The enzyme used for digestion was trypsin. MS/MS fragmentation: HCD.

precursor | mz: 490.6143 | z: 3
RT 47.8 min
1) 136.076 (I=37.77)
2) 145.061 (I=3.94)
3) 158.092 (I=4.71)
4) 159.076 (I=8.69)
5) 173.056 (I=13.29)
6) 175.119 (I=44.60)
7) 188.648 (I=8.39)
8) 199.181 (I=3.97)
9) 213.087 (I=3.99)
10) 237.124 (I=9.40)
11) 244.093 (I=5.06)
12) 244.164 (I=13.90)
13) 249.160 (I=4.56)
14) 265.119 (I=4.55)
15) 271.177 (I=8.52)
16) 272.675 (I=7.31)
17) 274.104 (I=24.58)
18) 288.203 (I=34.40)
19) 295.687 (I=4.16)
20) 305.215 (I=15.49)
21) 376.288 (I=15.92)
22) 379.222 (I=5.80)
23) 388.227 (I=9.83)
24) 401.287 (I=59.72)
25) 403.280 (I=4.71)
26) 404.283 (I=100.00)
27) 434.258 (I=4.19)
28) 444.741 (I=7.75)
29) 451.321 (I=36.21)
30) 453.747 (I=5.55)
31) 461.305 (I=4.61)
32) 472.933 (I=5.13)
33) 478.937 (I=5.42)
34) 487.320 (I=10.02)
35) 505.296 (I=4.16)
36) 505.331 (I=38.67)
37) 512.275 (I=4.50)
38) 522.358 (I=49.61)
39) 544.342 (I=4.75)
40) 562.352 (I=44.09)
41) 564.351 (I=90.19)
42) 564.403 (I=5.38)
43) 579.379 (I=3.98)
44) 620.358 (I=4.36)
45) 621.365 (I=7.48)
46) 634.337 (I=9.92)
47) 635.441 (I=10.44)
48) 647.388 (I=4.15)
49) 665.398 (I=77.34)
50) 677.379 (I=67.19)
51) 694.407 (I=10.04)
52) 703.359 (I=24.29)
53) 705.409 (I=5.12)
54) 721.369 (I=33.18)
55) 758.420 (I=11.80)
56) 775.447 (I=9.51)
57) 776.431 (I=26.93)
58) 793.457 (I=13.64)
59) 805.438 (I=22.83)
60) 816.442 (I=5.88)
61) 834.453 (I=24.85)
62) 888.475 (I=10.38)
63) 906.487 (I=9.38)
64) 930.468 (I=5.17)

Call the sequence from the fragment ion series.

With a charge of 3+, the precursor at m/z 490.6143 amounts to 1468.821 Da as a neutral molecule.

y fragments, read from the C-terminus, starting with one water and one proton (19.018):
y1 175.119: +156.101 = R
y2 288.203: +113.084 = L/I
y3 401.287: +113.084 = L/I
y4 564.351: +163.064 = Y
y5 665.398: +101.047 = T
y6 793.457: +128.059 = Q
Going from the last y ion to the whole peptide (MH+): 676.37 = possibly W + W, after taking off the terminal +304.21

The b-ion series, read from the N-terminus, with a start of 1.007 (one proton):
b1 404.283: +403.276 = V with the terminal +304.21
b2 505.331: +101.048 = T
b3 562.352: +57.021 = G
b4 677.379: +115.027 = D
b5 805.438: +128.059 = Q
b6 906.487: +101.049 = T

Peptide matched to the spectrum: [TMTpro]-VTGDQTYLLR, computed mass 1468.821 Da. Caveat: nothing in these steps tells L from I.

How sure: secure
Fragment assignments: 136.076 [imm Y] | 145.061 [internal GD-CO] | 158.092 [y1-NH3] | 159.076 [internal TG] | 173.056 [internal GD] | 175.119 [y1] | 237.124 [internal TY-CO] | 244.093 [internal DQ] | 265.119 [internal TY] | 271.177 [y2-NH3] | 274.104 [internal TGD] | 288.203 [y2] | 305.215 [whole tag] | 376.288 [a1] | 388.227 [y6-H2O++] | 401.287 [y3] | 404.283 [b1] | 487.320 [b2-H2O] | 505.331 [b2] | 544.342 [b3-H2O] | 562.352 [b3] | 564.351 [y4] | 647.388 [y5-H2O] | 665.398 [y5] | 677.379 [b4] | 775.447 [y6-H2O] | 776.431 [y6-NH3] | 793.457 [y6] | 805.438 [b5] | 888.475 [b6-H2O] | 906.487 [b6]
Looks chimeric with: [TMTpro]-EAESLIAK[TMTpro] (3+, m/z 490.30): 451.321 [y1] | 505.296 [b2] | 522.358 [y2] | 634.337 [b3] | 635.441 [y3] | 721.369 [b4] | 834.453 [b5]